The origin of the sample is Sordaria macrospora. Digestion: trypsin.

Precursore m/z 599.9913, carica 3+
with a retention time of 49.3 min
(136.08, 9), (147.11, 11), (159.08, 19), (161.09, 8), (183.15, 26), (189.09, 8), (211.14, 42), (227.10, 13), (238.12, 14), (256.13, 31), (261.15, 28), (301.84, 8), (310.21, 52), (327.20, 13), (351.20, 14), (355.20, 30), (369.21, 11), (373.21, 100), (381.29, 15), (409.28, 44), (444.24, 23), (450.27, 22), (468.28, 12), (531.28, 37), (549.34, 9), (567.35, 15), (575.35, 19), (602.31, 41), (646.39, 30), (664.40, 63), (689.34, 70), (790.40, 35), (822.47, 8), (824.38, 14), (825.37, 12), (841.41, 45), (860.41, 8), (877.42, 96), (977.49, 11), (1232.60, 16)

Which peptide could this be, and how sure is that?
SAPLVVPSAVSTSASAPEK (very strong)

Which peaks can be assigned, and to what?
y1 = 147.11; b2 = 159.08; internal ST-CO = 161.09; internal PL-CO = 183.15; internal ST = 189.09; internal PL = 211.14; internal PE = 227.10; b3-H2O = 238.12; b3 = 256.13; internal PLV = 310.21; b4-H2O = 351.20; y3-H2O = 355.20; b4 = 369.21; y3 = 373.21; internal PLVV = 409.28; y4 = 444.24; b5-H2O = 450.27; b5 = 468.28; y5 = 531.28; b6-H2O = 549.34; b6 = 567.35; y6 = 602.31; b7-H2O = 646.39; b7 = 664.40; y7 = 689.34; y8 = 790.40; b9 = 822.47; y9 = 877.42

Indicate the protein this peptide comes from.
Nucleoporin NUP37 (SMACR_12120, A0A8S8ZJ34), residues 439 to 457.

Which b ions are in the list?
b2, b3, b4, b5, b6, b7 and b9.

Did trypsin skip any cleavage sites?
Missed cleavages: none.

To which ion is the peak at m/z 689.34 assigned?
The peak at m/z 689.34 belongs to y7, i.e. the last 7 residues (SASAPEK), charge 1+.